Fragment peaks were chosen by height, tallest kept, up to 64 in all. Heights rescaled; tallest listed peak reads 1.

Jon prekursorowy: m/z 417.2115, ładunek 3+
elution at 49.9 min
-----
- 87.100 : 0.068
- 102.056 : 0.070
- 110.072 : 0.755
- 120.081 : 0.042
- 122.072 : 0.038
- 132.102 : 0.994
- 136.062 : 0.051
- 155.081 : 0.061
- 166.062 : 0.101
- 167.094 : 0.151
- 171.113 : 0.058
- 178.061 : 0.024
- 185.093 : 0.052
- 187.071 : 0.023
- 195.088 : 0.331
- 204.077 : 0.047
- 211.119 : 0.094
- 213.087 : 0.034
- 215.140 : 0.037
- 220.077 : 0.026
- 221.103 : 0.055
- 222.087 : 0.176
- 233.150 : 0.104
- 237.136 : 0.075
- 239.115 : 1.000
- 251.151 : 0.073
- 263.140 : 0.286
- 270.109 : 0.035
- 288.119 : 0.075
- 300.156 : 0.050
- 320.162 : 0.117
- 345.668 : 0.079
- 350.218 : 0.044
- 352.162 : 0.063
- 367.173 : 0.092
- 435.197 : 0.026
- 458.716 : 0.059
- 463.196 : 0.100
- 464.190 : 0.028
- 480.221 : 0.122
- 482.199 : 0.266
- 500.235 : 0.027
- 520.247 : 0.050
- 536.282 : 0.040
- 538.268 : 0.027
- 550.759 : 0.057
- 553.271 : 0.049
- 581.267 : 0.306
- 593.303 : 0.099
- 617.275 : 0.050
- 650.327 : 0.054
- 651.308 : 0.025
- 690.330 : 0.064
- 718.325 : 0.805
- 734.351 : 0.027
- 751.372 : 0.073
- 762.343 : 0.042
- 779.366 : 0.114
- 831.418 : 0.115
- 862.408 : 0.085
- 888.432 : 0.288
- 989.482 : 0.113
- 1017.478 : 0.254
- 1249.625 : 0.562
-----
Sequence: THQDVHLGETL
How sure: very high
Formula: C53H84N16O19 | Theoretical neutral mass: 1248.6099 Da | Precursor mass error: +2.2 ppm | Intensity explained: 73% | Backbone bonds with an ion: 9 of 10 | Protein match: Ubiquitin carboxyl-terminal hydrolase isozyme L5 (UCHL5, Q9Y5K5) | Protein's organism: Homo sapiens
Annotation: y1 132.102, y2 233.150, b2 239.115, b3 367.173, b4 482.199, b5 581.267, b6 718.325, b7 831.418, b8 888.432, b9 1017.478, y2-H2O 215.140, b2-H2O 221.103, b4-H2O 464.190, b9-H2O++ 500.235, b10-H2O++ 550.759, a2 211.119, a5 553.271, a6 690.330, a9 989.482, precursor 1249.625, internal-LG 171.113, internal-GE 187.071, internal-VH 237.136, internal-HL 251.151, internal-GET-H2O 270.109, internal-GET 288.119, internal-LGE 300.156, internal-VHL 350.218, internal-DVH 352.162, internal-HQDV 480.221, imm(E) 102.056, imm(H) 110.072

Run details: The sample was obtained from Homo sapiens. Experimental condition: extract: MHC class I immunoprecipitated peptides. Digestion protocol: none (no protease). Note that the instrument was orbitrap.